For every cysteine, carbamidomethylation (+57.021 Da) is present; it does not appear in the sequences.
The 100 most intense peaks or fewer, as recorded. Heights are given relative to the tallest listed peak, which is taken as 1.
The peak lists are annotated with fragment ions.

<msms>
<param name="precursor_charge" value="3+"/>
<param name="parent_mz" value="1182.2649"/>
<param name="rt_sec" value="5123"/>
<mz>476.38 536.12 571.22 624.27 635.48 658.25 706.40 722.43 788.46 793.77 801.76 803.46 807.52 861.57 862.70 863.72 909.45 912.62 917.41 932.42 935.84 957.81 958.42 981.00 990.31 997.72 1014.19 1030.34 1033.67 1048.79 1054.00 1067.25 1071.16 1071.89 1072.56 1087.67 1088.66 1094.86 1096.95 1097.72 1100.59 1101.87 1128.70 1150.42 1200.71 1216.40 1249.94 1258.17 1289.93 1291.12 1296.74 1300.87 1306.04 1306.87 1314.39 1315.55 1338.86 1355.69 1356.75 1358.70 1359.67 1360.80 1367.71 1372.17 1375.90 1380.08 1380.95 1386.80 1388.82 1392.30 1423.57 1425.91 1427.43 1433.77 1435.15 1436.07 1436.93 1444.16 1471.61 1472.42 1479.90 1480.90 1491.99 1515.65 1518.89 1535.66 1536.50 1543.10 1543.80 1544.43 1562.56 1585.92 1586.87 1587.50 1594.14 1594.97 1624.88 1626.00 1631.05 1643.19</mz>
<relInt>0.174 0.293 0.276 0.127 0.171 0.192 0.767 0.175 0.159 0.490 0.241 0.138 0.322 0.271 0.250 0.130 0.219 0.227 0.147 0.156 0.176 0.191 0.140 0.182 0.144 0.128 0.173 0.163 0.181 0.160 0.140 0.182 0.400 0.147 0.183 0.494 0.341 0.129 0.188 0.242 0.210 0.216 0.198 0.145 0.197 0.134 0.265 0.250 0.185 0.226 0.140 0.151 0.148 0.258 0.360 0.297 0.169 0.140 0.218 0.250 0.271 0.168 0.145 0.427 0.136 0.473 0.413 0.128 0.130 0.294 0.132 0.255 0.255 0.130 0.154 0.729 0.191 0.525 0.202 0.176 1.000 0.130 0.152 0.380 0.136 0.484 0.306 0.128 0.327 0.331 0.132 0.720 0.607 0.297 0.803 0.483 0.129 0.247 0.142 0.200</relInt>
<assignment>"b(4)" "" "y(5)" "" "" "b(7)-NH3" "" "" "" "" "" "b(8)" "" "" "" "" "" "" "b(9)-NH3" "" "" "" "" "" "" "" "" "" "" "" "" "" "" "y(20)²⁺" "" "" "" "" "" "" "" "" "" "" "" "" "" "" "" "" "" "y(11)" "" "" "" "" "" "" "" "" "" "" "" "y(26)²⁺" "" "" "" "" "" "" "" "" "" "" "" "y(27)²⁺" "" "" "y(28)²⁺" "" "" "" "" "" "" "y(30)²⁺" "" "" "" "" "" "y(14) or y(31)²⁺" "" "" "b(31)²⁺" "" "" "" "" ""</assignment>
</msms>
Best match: NM(ox)ITGAAQMDGAILVVAATDGPMPQTHEHVLLAR
Probability: 60%
Next best: NMITGAAQMDGAILVVAATDGPM(ox)PQTHEHVLLAR, 25%; NMITGAAQM(ox)DGAILVVAATDGPMPQTHEHVLLAR, 5%
Protein match: Elongation factor Tu (tuf, U1G9Y4); Location: 93-126; Precursor neutral mass: 3543.773 Da

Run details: The sample was sourced from Cutibacterium granulosum DSM 20700. For digestion, trypsin was used. Tandem mass spectra were obtained on Orbitrap Fusion Lumos by means of CID fragmentation. Fragments were measured at unit resolution, so match them within 0.5 m/z.